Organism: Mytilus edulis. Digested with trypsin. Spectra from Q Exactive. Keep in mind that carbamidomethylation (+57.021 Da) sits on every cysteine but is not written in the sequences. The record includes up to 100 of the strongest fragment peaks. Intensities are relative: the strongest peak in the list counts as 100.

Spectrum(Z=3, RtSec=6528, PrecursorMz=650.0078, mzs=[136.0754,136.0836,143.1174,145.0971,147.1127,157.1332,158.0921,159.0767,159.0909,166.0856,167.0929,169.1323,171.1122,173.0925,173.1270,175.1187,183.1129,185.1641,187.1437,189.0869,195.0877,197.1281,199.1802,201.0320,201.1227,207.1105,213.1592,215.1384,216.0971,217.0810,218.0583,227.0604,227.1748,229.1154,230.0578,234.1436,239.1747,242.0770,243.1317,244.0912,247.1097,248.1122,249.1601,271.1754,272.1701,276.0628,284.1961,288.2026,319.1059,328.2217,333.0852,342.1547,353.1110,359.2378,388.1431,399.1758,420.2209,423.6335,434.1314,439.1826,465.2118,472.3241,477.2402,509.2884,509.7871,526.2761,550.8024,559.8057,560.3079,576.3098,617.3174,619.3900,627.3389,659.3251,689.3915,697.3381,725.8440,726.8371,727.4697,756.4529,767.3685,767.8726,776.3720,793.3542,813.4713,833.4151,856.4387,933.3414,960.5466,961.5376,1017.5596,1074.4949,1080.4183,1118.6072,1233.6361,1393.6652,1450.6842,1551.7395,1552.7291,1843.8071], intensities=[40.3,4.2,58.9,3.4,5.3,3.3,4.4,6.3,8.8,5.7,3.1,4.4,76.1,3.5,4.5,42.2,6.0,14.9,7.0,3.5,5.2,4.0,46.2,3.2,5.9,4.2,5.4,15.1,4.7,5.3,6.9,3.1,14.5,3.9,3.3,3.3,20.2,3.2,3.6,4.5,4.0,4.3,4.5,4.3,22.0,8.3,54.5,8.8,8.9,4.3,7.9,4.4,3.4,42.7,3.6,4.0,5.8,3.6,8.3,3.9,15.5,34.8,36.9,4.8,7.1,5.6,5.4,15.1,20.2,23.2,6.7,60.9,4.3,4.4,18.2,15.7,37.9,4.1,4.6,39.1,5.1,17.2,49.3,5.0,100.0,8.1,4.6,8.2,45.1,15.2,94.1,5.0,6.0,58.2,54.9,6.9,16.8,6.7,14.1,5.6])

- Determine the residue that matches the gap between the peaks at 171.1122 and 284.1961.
  gap=113.0839; residue=leucine or isoleucine (L/I); residue mass=113.0841

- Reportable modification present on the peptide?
  No, there is none to report.

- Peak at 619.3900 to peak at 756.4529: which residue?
  The two peaks differ by 137.0629; this matches histidine (H), residue mass 137.0589.

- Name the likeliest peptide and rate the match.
  AVLITGCDTGFGHFIAIR (prob. 0.99)

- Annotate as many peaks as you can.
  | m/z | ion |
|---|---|
| 175.1187 | y1 |
| 288.2026 | y2 |
| 359.2378 | y3 |
| 472.3241 | y4 |
| 619.3900 | y5 |
| 756.4529 | y6 |
| 813.4713 | y7 |
| 960.5466 | y8 |
| 1017.5596 | y9 |
| 509.2884 | y9++ |
| 1118.6072 | y10 |
| 559.8057 | y10++ |
| 1233.6361 | y11 |
| 617.3174 | y11++ |
| 1393.6652 | y12 |
| 697.3381 | y12++ |
| 1450.6842 | y13 |
| 725.8440 | y13++ |
| 1551.7395 | y14 |
| 776.3720 | y14++ |
| 171.1122 | b2 |
| 284.1961 | b3 |
| 158.0921 | y1-NH3 |
| 271.1754 | y2-NH3 |
| 550.8024 | y10-H2O++ |
| 767.3685 | y14-H2O++ |
| 143.1174 | a2 |
| 159.0767 | internal TG |
| 167.0929 | internal GH-CO |
| 185.1641 | internal VL-CO |
| 187.1437 | internal IT-CO |
| 189.0869 | internal DT-CO |
| 195.0877 | internal GH |
| 197.1281 | internal IT-H2O |
| 199.1802 | internal LI-CO |
| 213.1592 | internal VL |
| 215.1384 | internal IT |
| 217.0810 | internal DT |
| 218.0583 | internal GC |
| 227.1748 | internal LI |
| 276.0628 | internal CD |
| 319.1059 | internal TGC |
| 328.2217 | internal LIT |
| 333.0852 | internal GCD |
| 342.1547 | internal FGH |
| 399.1758 | internal GFGH |
| 434.1314 | internal TGCD |
| 560.3079 | y10++ isotope |